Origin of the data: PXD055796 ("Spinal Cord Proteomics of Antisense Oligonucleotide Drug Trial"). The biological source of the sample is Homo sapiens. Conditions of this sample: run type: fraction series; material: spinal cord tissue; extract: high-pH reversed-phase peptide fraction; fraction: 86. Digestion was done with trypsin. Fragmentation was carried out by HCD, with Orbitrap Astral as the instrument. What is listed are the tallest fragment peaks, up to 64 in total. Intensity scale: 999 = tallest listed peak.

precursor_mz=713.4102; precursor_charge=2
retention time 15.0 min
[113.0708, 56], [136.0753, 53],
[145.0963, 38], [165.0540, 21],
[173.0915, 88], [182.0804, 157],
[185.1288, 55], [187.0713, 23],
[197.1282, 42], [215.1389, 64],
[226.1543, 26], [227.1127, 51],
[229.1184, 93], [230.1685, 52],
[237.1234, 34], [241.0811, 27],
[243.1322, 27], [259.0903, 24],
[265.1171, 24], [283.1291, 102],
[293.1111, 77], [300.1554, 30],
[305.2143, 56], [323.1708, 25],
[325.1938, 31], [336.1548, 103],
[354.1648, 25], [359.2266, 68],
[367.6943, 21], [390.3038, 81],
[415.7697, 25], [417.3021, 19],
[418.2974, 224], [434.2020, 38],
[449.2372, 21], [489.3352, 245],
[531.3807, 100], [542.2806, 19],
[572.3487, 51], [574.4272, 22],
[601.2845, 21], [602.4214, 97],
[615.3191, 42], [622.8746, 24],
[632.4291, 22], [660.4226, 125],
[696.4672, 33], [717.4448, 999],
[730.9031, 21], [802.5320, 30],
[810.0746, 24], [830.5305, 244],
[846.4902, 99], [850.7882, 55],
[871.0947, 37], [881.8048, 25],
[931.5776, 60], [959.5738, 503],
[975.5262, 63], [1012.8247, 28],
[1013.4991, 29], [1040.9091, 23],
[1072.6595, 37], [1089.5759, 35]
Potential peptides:
1. [TMTpro]-LALDIEIATY (65%)
2. [TMTpro]-LALDLEIATY (35%)
The sequence fits with Ile and with Leu.
Precursor neutral mass: 1424.806 Da
Peak assignments, assuming the first: imm Y at 136.08 | int. AT-CO at 145.10 | int. AT at 173.09 | y1+ at 182.08 | int. AL at 185.13 | int. IE-CO at 215.14 | int. LD at 229.12 | int. IE at 243.13 | y2-H2O+ at 265.12 | y2+ at 283.13 | int. ALD at 300.16 | intact tag at 305.21 | y3-H2O+ at 336.15 | y3+ at 354.16 | a1+ at 390.30 | b1+ at 418.30 | y4-H2O+ at 449.24 | b2+ at 489.34 | a3+ at 574.43 | b3+ at 602.42 | b4+ at 717.44 | a5+ at 802.53 | b5+ at 830.53 | a6+ at 931.58 | b6+ at 959.57 | b7+ at 1072.66